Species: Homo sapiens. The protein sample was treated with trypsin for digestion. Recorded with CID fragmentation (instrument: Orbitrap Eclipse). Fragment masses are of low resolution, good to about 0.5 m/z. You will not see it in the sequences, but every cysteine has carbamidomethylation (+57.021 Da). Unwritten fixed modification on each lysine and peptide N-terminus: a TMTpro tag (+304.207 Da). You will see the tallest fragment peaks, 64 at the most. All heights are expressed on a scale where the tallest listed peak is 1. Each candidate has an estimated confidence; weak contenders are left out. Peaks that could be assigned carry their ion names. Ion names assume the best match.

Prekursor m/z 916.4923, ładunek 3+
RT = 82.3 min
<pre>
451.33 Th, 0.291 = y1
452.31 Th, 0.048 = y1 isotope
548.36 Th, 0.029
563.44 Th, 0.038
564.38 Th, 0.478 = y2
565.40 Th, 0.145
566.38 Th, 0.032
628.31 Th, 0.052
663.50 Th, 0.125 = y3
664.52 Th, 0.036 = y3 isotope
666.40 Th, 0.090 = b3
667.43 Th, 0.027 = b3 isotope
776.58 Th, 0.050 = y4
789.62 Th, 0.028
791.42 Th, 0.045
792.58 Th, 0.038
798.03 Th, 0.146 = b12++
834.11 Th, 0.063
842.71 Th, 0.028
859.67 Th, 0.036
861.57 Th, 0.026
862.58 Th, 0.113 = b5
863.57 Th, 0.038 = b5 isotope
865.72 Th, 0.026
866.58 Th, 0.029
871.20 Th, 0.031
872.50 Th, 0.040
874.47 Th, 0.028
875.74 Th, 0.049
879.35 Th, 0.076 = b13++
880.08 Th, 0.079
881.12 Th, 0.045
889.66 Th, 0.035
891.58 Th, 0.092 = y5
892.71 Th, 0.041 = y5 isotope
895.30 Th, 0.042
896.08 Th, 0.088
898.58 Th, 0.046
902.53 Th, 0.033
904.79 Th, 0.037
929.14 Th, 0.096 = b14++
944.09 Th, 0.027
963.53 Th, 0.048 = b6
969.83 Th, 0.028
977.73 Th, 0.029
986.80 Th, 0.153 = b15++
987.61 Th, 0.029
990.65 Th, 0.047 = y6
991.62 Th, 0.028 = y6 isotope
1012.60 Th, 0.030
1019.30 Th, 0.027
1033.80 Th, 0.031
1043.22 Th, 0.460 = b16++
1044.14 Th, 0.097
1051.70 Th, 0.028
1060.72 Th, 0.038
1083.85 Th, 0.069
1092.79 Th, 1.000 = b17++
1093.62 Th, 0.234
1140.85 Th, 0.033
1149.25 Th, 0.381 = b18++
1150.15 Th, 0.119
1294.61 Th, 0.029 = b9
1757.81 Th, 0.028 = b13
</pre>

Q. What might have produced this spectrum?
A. PYTPVTSDEDQGYVDLVIK
Match probability: 99%
Other candidates: none found

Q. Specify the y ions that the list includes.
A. y1, y2, y3, y4, y5 and y6.

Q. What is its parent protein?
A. NADH-cytochrome b5 reductase 1 (CYB5R1, Q9UHQ9), residues 97 to 115.

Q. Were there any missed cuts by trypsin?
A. Missed cleavages: none.